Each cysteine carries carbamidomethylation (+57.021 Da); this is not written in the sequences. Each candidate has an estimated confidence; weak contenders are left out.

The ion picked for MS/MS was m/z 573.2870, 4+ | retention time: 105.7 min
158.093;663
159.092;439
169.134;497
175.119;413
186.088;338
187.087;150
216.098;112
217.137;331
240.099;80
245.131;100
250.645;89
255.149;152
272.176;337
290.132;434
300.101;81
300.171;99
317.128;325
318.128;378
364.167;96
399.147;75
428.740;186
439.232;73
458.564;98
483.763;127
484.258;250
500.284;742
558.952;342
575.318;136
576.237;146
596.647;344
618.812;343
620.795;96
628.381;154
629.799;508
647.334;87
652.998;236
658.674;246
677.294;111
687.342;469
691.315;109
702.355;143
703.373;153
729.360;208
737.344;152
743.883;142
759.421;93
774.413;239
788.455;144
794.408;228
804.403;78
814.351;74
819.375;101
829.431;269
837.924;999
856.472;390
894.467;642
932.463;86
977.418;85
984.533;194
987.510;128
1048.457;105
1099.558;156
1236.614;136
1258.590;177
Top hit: NAMWLSTIHHDQPMKPLDR (0.99)
Formula: C100H156N30O28S2
Precursor error: +1.8 ppm
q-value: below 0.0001
Order not shown by the fragments: N1-A2, P16-D18
Peak identities:
158.093;663 = a2
159.092;439 = Imm-W
169.134;497 = ?
175.119;413 = y1
186.088;338 = b2
187.087;150 = ?
216.098;112 = ?
217.137;331 = ?
240.099;80 = ?
245.131;100 = ?
250.645;89 = y4²⁺
255.149;152 = ?
272.176;337 = internal-WL-CO
290.132;434 = internal-MW-CO
300.101;81 = b3-NH3
300.171;99 = internal-WL
317.128;325 = b3
318.128;378 = internal-MW
364.167;96 = ?
399.147;75 = ?
428.740;186 = y7²⁺
439.232;73 = internal-STIH
458.564;98 = y11³⁺
483.763;127 = y8-H2O²⁺
484.258;250 = y8-NH3²⁺
500.284;742 = y4
558.952;342 = y14³⁺
575.318;136 = ?
576.237;146 = ?
596.647;344 = y15³⁺
618.812;343 = y10²⁺
620.795;96 = ?
628.381;154 = y5
629.799;508 = ?
647.334;87 = ?
652.998;236 = ?
658.674;246 = y16³⁺
677.294;111 = ?
687.342;469 = y11²⁺
691.315;109 = ?
702.355;143 = y17³⁺
703.373;153 = ?
729.360;208 = ?
737.344;152 = ?
743.883;142 = y12²⁺
759.421;93 = y6
774.413;239 = ?
788.455;144 = ?
794.408;228 = y13²⁺
804.403;78 = ?
814.351;74 = ?
819.375;101 = ?
829.431;269 = ?
837.924;999 = y14²⁺
856.472;390 = y7
894.467;642 = y15²⁺
932.463;86 = ?
977.418;85 = ?
984.533;194 = y8
987.510;128 = y16²⁺
1048.457;105 = ?
1099.558;156 = y9
1236.614;136 = y10
1258.590;177 = ?

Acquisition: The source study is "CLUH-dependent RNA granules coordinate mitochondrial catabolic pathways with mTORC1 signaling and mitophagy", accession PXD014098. The sample material stems from Mus musculus. Sample conditions: material: primary hepatocytes; genotype: liver-specific Cluh knockout. The proteins underwent trypsin digestion. The spectra come from Q Exactive, and fragmentation was by HCD.